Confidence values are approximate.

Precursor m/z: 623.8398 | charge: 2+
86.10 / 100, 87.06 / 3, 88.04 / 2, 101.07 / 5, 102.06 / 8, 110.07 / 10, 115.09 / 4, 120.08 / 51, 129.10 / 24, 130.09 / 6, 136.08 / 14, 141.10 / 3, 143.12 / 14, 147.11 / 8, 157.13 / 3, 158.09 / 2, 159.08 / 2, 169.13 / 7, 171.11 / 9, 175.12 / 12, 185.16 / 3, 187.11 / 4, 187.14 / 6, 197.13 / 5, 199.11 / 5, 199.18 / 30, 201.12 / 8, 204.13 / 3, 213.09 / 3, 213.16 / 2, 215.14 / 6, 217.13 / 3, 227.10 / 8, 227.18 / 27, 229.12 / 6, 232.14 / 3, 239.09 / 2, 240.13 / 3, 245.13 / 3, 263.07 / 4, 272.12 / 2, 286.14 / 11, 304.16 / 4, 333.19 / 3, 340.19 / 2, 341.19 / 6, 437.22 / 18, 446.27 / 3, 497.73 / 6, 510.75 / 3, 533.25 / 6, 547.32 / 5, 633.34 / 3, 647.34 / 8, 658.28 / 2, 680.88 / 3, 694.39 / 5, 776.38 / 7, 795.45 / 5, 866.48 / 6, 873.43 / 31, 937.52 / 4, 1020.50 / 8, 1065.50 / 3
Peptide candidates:
1. LLFPELTEER [confident]
Calculated mass: 1245.6605 Da | Error: +3.6 ppm | Share of listed intensity explained: 60% | Backbone bonds with an ion: 6 of 9 | Taxon: Roseburia intestinalis
Explained peaks: imm. L/I at 86.10, imm. E at 102.06, imm. F at 120.08, y1-NH3 at 158.09, y1 at 175.12, int(LT-CO) at 187.14, int(LT-H2O) at 197.13, int(PE-CO) at 199.11, a2 at 199.18, int(LT) at 215.14, int(FP-CO) at 217.13, int(PE) at 227.10, b2 at 227.18, int(FP) at 245.13, y2 at 304.16, int(PEL) at 340.19, y7 2+ at 437.22, y8 2+ at 510.75, y5 at 647.34, y6 at 776.38, y7 at 873.43, y8 at 1020.50

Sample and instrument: The material is from Roseburia intestinalis L1-82. Digestion of the proteins employed trypsin. For these measurements the instrument was Q Exactive and fragmentation was done by HCD.